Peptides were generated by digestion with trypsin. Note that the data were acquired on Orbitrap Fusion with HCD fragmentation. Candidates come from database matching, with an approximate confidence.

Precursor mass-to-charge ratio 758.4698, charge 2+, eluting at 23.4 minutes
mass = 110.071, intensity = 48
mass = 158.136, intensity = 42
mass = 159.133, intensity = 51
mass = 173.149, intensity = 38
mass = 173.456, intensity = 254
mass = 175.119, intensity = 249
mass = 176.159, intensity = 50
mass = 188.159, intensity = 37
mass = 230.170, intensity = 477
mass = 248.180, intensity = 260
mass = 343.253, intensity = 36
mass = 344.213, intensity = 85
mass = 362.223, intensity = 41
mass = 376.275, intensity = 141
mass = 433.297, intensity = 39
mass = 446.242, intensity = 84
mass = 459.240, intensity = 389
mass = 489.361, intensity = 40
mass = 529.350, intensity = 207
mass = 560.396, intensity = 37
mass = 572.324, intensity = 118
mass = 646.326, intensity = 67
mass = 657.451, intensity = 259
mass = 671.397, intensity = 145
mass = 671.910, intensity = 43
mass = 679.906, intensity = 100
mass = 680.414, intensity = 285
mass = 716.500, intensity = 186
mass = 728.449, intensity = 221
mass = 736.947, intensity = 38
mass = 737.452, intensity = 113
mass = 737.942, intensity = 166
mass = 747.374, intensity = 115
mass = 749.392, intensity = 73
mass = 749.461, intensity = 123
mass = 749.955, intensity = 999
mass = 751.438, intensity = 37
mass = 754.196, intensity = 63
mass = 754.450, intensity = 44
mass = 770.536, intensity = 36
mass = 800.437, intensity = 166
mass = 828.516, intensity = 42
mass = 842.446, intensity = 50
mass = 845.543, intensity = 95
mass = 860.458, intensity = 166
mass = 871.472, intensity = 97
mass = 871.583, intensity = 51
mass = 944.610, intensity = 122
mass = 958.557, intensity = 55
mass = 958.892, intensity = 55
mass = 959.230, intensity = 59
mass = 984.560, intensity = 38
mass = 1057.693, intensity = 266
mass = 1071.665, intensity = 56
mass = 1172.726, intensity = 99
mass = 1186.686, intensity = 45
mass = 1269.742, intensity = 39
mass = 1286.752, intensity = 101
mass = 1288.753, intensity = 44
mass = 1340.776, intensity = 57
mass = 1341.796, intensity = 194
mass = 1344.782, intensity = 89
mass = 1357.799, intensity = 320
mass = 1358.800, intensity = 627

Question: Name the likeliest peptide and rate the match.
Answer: (tmt)-NDLVEALK(tmt)R
How sure: 99%

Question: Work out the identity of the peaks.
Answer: y1 (175.119); cleaved tag (230.170); b1 (344.213); b2 (459.240); y7^2 (529.350); b3 (572.324); b4 (671.397); y4 (716.500); precursor-18^2 (749.461); precursor-17^2 (749.955); b5 (800.437); y5-17 (828.516); y5 (845.543); b6 (871.472); y6 (944.610); b7 (984.560); y7 (1057.693); y8 (1172.726)

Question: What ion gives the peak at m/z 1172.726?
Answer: m/z 1172.726 is y8: the last 8 residues (DLVEALKR), charge 1+.